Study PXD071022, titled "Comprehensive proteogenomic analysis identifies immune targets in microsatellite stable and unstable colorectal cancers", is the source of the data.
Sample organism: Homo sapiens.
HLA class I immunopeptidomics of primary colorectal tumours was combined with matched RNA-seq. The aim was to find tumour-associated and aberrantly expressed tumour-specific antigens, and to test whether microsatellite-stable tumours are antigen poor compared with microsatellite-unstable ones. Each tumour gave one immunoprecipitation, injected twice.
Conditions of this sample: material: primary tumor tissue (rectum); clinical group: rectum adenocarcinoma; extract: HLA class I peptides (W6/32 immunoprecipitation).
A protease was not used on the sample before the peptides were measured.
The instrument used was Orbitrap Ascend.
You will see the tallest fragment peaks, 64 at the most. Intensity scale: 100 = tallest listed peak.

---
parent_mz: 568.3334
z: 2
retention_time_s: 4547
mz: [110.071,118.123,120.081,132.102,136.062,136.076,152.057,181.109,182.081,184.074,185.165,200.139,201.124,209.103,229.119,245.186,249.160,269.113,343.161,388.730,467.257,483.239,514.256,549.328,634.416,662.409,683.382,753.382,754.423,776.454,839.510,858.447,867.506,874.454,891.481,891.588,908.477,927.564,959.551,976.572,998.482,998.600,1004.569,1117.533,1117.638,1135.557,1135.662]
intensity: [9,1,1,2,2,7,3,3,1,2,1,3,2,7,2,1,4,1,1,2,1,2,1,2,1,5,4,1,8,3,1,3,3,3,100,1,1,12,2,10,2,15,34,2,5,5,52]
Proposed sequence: HAARIINDLL
Confidence in the match: 0.99
Theoretical neutral mass: 1134.6509 Da
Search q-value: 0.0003
Protein: Far upstream element-binding protein 2 (KHSRP, Q92945)
Ion assignments: 110.071 [immonium H], 132.102 [y1], 181.109 [a2], 201.124 [DL-CO internal], 209.103 [b2], 229.119 [DL internal], 245.186 [y2], 343.161 [IND internal], 388.730 [b7++], 549.328 [b5], 634.416 [a6], 662.409 [b6], 776.454 [b7], 874.454 [b8-NH3], 891.481 [b8], 927.564 [y8], 976.572 [a9], 998.600 [y9], 1004.569 [b9], 1135.662 [precursor]